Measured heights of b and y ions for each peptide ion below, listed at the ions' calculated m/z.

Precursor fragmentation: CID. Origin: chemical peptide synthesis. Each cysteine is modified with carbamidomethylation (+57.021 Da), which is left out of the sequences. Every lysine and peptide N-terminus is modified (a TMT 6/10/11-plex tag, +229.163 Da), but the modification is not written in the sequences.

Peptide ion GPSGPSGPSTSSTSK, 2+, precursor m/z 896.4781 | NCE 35
<peaks>
peak 287.192 / 19 [b1]
peak 376.276 / 32 [y1]
peak 384.244 / 4 [b2]
peak 463.308 / 40 [y2]
peak 471.276 / 42 [b3]
peak 512.280 / 4 [y8^2]
peak 528.298 / 56 [b4]
peak 540.790 / 2 [y9^2]
peak 564.355 / 28 [y3]
peak 584.306 / 2 [y10^2]
peak 625.351 / 4 [b5]
peak 632.833 / 6 [y11^2]
peak 651.387 / 48 [y4]
peak 661.344 / 14 [y12^2]
peak 704.859 / 2 [y13^2]
peak 712.383 / 54 [b6]
peak 738.419 / 73 [y5]
peak 753.386 / 64 [y14^2]
peak 769.404 / 67 [b7]
peak 839.467 / 42 [y6]
peak 866.457 / 5 [b8]
peak 926.499 / 18 [y7]
peak 953.489 / 22 [b9]
peak 1023.552 / 100 [y8]
peak 1054.537 / 24 [b10]
peak 1080.573 / 84 [y9]
peak 1141.569 / 18 [b11]
peak 1167.605 / 21 [y10]
peak 1228.601 / 19 [b12]
peak 1264.658 / 65 [y11]
peak 1321.680 / 44 [y12]
peak 1329.648 / 18 [b13]
peak 1408.712 / 10 [y13]
peak 1416.680 / 19 [b14]
peak 1505.765 / 31 [y14]
</peaks>

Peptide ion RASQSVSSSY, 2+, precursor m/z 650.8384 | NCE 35
<peaks>
peak 269.113 / 20 [y2]
peak 356.145 / 3 [y3]
peak 380.219 / 15 [b5^2]
peak 386.271 / 7 [b1]
peak 429.753 / 30 [b6^2]
peak 443.177 / 5 [y4]
peak 457.308 / 4 [b2]
peak 473.269 / 39 [b7^2]
peak 516.785 / 59 [b8^2]
peak 542.246 / 16 [y5]
peak 544.340 / 5 [b3]
peak 560.301 / 100 [b9^2]
peak 629.278 / 10 [y6]
peak 672.399 / 10 [b4]
peak 759.431 / 8 [b5]
peak 844.368 / 1 [y8]
peak 858.500 / 37 [b6]
peak 915.405 / 2 [y9]
peak 945.531 / 16 [b7]
peak 1032.564 / 12 [b8]
peak 1119.596 / 6 [b9]
</peaks>

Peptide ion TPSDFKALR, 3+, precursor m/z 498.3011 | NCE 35
<peaks>
peak 175.119 / 8 [y1]
peak 288.203 / 1 [y2]
peak 331.218 / 10 [b1]
peak 359.240 / 2 [y3]
peak 432.287 / 100 [y5^2]
peak 489.800 / 2 [y6^2]
peak 515.303 / 1 [b3]
peak 533.316 / 1 [y7^2]
peak 567.832 / 15 [b6^2]
peak 581.843 / 17 [y8^2]
peak 603.350 / 28 [b7^2]
peak 630.330 / 50 [b4]
peak 659.892 / 42 [b8^2]
</peaks>

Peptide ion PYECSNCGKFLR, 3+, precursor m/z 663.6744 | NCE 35
<peaks>
peak 505.294 / 23 [y6^2]
peak 562.316 / 15 [y7^2]
peak 605.832 / 8 [y8^2]
peak 619.329 / 31 [b3]
peak 685.847 / 46 [y9^2]
peak 777.876 / 31 [b9^2]
peak 779.360 / 23 [b4]
peak 831.900 / 23 [y11^2]
peak 851.410 / 38 [b10^2]
peak 907.952 / 100 [b11^2]
</peaks>

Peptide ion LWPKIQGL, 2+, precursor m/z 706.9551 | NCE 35
<peaks>
peak 343.254 / 49 [b1]
peak 442.792 / 1 [y6^2]
peak 492.326 / 22 [b4^2]
peak 529.334 / 46 [b2]
peak 535.832 / 9 [y7^2]
peak 548.868 / 36 [b5^2]
peak 612.897 / 73 [b6^2]
peak 626.386 / 3 [b3]
peak 641.408 / 28 [b7^2]
peak 787.524 / 6 [y5]
peak 884.577 / 100 [y6]
peak 983.644 / 3 [b4]
peak 1070.656 / 57 [y7]
peak 1096.728 / 3 [b5]
</peaks>

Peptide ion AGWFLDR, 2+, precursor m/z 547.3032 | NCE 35
<peaks>
peak 175.119 / 30 [y1]
peak 290.146 / 2 [y2]
peak 301.207 / 6 [b1]
peak 358.229 / 7 [b2]
peak 403.230 / 2 [y3]
peak 691.377 / 30 [b4]
peak 736.378 / 3 [y5]
peak 793.399 / 16 [y6]
peak 804.461 / 24 [b5]
peak 919.488 / 100 [b6]
</peaks>

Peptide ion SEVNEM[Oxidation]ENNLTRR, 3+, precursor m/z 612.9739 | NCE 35
<peaks>
peak 387.222 / 100 [y6^2]
peak 525.261 / 100 [y8^2]
peak 788.399 / 50 [b5]
peak 831.901 / 50 [b12^2]
</peaks>

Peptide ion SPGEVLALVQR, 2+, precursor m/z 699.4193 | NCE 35
<peaks>
peak 303.178 / 2 [y2]
peak 317.202 / 38 [b1]
peak 402.246 / 3 [y3]
peak 471.276 / 6 [b3]
peak 515.330 / 5 [y4]
peak 541.322 / 4 [y10^2]
peak 586.367 / 10 [y5]
peak 600.319 / 28 [b4]
peak 798.520 / 18 [y7]
peak 812.472 / 11 [b6]
peak 883.509 / 20 [b7]
peak 927.562 / 3 [y8]
peak 984.584 / 5 [y9]
peak 996.593 / 18 [b8]
peak 1081.636 / 100 [y10]
peak 1095.661 / 12 [b9]
peak 1223.720 / 10 [b10]
</peaks>